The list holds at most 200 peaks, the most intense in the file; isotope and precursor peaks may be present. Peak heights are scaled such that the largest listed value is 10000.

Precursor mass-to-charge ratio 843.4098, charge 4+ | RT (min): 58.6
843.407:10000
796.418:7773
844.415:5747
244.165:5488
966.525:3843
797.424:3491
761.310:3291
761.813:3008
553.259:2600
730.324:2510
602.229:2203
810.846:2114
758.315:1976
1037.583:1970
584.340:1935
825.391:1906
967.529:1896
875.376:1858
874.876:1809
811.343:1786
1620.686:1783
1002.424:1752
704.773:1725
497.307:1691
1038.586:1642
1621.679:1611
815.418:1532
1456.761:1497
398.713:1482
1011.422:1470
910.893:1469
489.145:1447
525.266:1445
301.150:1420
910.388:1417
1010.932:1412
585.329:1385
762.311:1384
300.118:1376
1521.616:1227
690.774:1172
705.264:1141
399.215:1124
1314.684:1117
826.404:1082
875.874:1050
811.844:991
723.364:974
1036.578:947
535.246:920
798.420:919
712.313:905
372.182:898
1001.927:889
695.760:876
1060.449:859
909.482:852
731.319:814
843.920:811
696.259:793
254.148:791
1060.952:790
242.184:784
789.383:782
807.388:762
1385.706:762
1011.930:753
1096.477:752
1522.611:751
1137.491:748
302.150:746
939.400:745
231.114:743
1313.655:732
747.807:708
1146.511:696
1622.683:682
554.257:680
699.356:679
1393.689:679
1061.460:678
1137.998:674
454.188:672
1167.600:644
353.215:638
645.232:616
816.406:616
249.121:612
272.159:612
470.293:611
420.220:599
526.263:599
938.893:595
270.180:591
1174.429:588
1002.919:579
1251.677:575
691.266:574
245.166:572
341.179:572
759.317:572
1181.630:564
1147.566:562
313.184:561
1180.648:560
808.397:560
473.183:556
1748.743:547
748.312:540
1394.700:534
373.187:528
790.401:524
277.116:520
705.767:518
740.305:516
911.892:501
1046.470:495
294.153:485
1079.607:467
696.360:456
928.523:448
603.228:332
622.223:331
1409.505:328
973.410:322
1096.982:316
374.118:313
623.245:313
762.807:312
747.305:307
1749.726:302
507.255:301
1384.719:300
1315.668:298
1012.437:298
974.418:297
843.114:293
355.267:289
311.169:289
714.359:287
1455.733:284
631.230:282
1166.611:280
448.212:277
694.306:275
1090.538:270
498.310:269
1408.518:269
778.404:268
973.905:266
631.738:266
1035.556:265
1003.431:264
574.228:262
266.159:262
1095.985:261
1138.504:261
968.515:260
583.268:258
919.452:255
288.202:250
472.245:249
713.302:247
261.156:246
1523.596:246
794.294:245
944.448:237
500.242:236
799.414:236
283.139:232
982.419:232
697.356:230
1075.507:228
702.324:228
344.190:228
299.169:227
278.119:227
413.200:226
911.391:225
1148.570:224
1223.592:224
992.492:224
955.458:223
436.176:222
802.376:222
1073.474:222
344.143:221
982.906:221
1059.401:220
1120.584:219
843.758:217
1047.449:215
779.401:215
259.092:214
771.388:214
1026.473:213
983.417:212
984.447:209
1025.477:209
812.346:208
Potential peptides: {"FEGC(+57.02)YHGHADSFLVQAGSGVATLGLPDSPGVPK": "99%"}
Mods: carbamidomethylation on C4 | Molecular formula: C150H224N40O47S | Precursor neutral mass: 3369.610 Da | Order not shown by the fragments: F1-E2, G3-H6, G7-A9, G24-L25, P29-V31
Peak annotations: 244.165 [y2]; 497.307 [y5]; 584.340 [y6]; 699.356 [y7]; 796.418 [y8]; 398.713 [y8(2+)]; 966.525 [y10]; 1079.607 [y11]; 1180.648 [y12]; 1251.677 [y13]; 277.116 [b2]; 794.294 [b6]; 1059.401 [b9]; 1174.429 [b10]; 631.230 [b11(2+)]; 1408.518 [b12]; 704.773 [b12(2+)]; 1521.616 [b13]; 761.310 [b13(2+)]; 1620.686 [b14]; 810.846 [b14(2+)]; 1748.743 [b15]; 874.876 [b15(2+)]; 910.388 [b16(2+)]; 938.893 [b17(2+)]; 982.419 [b18(2+)]; 1010.932 [b19(2+)]; 1060.449 [b20(2+)]; 1095.985 [b21(2+)]; 1146.511 [b22(2+)]; 802.376 [b23(3+)]; 1075.507 [b32(3+)]; 341.179 [y7-H2O(2+)]; 778.404 [y8-H2O]; 622.223 [b11-H2O(2+)]; 695.760 [b12-H2O(2+)]; 973.410 [b18-H2O(2+)]; 1001.927 [b19-H2O(2+)]; 1002.424 [b19-NH3(2+)]; 1137.491 [b22-H2O(2+)]; 249.121 [a2]; 843.407 [p(4+)]; 254.148 [PGV internal]; 272.159 [VAT internal]; 299.169 [VQA internal]; 300.118 [PDS internal]; 301.150 [GSGV internal]; 413.200 [LPDS internal]; 553.259 [PDSPGV internal]; 245.166 [y2 M+1]; 278.119 [b2 M+1]; 399.215 [y8(2+) M+1]; 498.310 [y5 M+1]; 696.259 [b12-H2O(2+) M+1]; 761.813 [b13(2+) M+1]; 762.311 [b13(2+) M+2]; 762.807 [b13(2+) M+3]; 779.401 [y8-H2O M+1]; 797.424 [y8 M+1]; 798.420 [y8 M+2]; 811.343 [b14(2+) M+1]; 811.844 [b14(2+) M+2]; 812.346 [b14(2+) M+3]; 875.376 [b15(2+) M+1]; 875.874 [b15(2+) M+2]; 910.893 [b16(2+) M+1]; 911.391 [b16(2+) M+2]; 939.400 [b17(2+) M+1]; 967.529 [y10 M+1]; 973.905 [b18-H2O(2+) M+1]; 1002.919 [b19-NH3(2+) M+1]; 1060.952 [b20(2+) M+1]; 1061.460 [b20(2+) M+2]; 1137.998 [b22-H2O(2+) M+1]; 1138.504 [b22-H2O(2+) M+2]; 1522.611 [b13 M+1]; 1621.679 [b14 M+1]; 1622.683 [b14 M+2]

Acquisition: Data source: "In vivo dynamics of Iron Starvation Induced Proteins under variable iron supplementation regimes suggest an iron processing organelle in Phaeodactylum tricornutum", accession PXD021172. The sample is from Phaeodactylum tricornutum. The proteins were cleaved with trypsin. Acquisition was done on Q Exactive Plus.